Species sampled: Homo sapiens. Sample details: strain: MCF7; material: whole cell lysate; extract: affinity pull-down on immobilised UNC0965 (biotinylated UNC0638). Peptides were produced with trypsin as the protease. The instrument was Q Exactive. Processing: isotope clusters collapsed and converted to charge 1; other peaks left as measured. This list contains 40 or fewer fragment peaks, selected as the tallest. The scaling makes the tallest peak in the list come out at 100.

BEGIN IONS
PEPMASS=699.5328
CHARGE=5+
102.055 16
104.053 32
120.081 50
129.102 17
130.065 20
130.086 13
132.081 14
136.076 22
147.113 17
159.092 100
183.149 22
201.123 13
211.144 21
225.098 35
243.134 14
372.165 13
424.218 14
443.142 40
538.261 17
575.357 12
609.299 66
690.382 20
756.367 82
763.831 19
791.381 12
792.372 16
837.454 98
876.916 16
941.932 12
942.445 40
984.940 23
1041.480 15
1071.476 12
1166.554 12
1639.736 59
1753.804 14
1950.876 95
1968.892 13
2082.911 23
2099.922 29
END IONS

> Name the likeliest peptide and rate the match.
SHFTDKETGQEHELIESMPLLEWFANNYK
Estimated probability: 99%

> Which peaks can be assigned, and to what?
y1 = 147.113; y3 = 424.218; y4 = 538.261; y5 = 609.299; y6 = 756.367; y7 = 942.445; y8 = 1071.476; b2 = 225.098; b3 = 372.165; b13++ = 763.831; b14 = 1639.736; b15++ = 876.916; b17 = 1968.892; b17++ = 984.940; b18 = 2099.922; y1-H2O = 129.102; y1-NH3 = 130.086; y9-H2O = 1166.554; b17-H2O = 1950.876; b18-NH3 = 2082.911; internal-PL-CO = 183.149; internal-PL = 211.144; internal-EL = 243.134; imm(E) = 102.055; imm(M) = 104.053; imm(F) = 120.081; imm(Y) = 136.076; imm(W) = 159.092

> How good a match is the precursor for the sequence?
The mass error is -0.6 ppm, as the calculated m/z is 699.5332.

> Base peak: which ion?
At m/z 159.092 the ion is imm(W), which denotes the immonium ion of tryptophan.

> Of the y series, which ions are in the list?
y1, y3, y4, y5, y6, y7 and y8.